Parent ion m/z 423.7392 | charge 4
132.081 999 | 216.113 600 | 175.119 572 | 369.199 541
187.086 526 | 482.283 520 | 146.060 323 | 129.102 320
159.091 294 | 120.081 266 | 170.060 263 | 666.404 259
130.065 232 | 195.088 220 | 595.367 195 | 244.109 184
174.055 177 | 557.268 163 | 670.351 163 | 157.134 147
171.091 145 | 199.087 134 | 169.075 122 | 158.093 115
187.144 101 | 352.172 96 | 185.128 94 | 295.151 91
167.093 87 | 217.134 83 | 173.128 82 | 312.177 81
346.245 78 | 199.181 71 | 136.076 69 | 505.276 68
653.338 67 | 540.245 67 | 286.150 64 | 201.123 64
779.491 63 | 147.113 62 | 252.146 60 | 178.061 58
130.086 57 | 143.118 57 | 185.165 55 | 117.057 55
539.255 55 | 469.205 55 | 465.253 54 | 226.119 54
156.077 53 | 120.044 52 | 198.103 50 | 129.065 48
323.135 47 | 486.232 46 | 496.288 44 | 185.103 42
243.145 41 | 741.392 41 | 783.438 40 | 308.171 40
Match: GWGADNKAIIAILGHR (near certain)
Mods: none
Calculated mass: 1690.9267 Da
Matched intensity: 38%
Bond coverage: 8 of 15
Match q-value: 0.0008
Measured neutral mass: 1690.928 Da
Order taken from the database: G1-W2, G3-I9
Interpreted peaks: 158.093 = y1-NH3; 159.091 = imm(W); 175.119 = y1; 185.103 = y3++; 216.113 = a2; 244.109 = b2; 295.151 = y2-NH3; 308.171 = internal-LGH; 312.177 = y2; 352.172 = y3-NH3; 369.199 = y3; 465.253 = y4-NH3; 482.283 = y4; 595.367 = y5; 666.404 = y6; 779.491 = y7

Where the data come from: Protease: trypsin. Ion dissociation was performed by HCD.